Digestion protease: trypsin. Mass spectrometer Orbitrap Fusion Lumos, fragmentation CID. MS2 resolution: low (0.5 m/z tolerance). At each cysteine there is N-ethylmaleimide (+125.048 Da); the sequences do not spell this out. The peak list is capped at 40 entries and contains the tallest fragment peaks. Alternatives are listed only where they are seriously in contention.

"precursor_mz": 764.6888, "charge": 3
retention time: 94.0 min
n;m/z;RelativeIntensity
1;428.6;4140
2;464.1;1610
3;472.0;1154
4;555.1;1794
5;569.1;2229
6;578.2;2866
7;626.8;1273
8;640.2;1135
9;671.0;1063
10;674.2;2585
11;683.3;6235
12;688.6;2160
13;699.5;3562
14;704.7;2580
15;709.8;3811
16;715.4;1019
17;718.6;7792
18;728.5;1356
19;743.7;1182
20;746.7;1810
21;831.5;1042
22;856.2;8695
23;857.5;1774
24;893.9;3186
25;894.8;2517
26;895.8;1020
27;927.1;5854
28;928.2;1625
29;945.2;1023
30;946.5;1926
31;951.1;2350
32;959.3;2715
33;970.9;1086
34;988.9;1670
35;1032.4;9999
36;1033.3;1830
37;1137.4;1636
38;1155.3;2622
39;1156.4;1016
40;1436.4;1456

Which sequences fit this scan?
1. DISGLTHGIGWCAPQQGACK (prob. 0.99)

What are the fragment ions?
- 428.6: y7++
- 464.1: y8++
- 569.1: b11++ or b6-H2O
- 578.2: y9++
- 671.0: y10++
- 674.2: b12-H2O++
- 683.3: b12++
- 688.6: y18+++
- 699.5: y11++
- 709.8: b13-H2O++
- 718.6: b13++
- 831.5: b15++
- 856.2: y7
- 927.1: y8
- 928.2: y8 iso1
- 959.3: b18++
- 988.9: y17++
- 1032.4: y18++
- 1137.4: b11
- 1155.3: y9
- 1156.4: y9 iso1
- 1436.4: b13

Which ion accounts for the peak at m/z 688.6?
The annotation at m/z 688.6 is y18+++, which stands for the last 18 residues (SGLTHGIGWCAPQQGACK), charge 3+.

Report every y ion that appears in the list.
y7, y8, y9, y10, y11, y17 and y18.

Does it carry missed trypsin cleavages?
Count: 0.